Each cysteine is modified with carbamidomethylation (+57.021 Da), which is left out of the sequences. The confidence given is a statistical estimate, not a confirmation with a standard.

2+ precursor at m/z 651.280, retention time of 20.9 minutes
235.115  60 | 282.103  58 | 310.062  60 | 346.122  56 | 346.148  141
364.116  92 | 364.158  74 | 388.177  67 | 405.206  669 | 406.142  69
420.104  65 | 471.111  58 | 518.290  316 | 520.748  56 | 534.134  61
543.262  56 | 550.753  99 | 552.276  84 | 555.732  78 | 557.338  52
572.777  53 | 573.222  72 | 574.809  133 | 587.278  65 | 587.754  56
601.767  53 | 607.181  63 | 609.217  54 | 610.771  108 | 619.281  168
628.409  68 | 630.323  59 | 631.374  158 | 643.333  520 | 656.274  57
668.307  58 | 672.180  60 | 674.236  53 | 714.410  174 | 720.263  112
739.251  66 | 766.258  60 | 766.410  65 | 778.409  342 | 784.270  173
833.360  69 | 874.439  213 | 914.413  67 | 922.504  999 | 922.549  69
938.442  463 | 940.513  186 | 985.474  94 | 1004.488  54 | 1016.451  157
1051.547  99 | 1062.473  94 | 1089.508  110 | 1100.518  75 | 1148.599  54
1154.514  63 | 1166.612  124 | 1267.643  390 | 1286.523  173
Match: M[Oxidation]SECM[Oxidation]LLGSNK
Match confidence: 99%
Modifications: oxidation on M1 and oxidation on M5
Intensity explained: 36%
Cleavages seen: 6 of 10
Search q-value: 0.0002
Order taken from the database: S2-E3, G8-K11
Fragment ions:
* 405.206 = y4
* 518.290 = y5
* 631.374 = y6
* 778.409 = y7
* 938.442 = y8
* 1154.514 = y10
* 364.116 = b3
* 784.270 = b6
* 388.177 = y4-NH3
* 714.410 = y7-CH4SO
* 874.439 = y8-CH4SO
* 607.181 = b5-CH4SO
* 720.263 = b6-CH4SO
* 766.258 = b6-H2O
* 619.281 = parent-CH4SO^2+

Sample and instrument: The protease used was trypsin. Tandem mass spectra were obtained on timsTOF Pro.